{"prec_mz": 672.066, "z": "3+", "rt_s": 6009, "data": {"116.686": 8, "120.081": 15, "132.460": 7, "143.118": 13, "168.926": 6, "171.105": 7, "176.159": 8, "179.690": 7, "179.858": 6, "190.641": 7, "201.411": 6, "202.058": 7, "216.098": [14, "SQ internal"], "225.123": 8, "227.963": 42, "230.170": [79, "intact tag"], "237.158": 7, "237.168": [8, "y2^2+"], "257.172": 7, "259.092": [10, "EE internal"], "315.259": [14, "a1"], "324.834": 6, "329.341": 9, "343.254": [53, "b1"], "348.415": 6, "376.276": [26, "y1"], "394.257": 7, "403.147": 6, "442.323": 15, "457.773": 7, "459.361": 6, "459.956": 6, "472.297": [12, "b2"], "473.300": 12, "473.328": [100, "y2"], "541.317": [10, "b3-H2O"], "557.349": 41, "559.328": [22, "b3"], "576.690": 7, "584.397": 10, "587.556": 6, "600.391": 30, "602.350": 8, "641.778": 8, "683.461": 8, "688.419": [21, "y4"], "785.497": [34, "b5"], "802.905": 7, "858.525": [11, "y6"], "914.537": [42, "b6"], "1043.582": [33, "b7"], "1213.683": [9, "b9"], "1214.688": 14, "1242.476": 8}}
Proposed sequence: (tmt)-IESLIEELGISQPK(tmt)
Confidence: firm, 99%
Modified residues: a TMT 6/10/11-plex tag on the N-terminus and a TMT 6/10/11-plex tag on K14 | Calculated mass: 2013.1764 Da | Cleavages seen: 11 of 13 | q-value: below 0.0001 | Species: Drosophila melanogaster | Observed mass: 2013.176 Da

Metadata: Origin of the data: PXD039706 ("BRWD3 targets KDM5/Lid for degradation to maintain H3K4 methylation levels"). organism=Drosophila melanogaster. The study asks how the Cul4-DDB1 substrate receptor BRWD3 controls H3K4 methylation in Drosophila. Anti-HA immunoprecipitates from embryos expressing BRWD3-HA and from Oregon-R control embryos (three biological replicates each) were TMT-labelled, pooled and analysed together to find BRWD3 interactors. Digestion was done with trypsin. The instrument was Orbitrap Fusion, and the fragmentation method was HCD.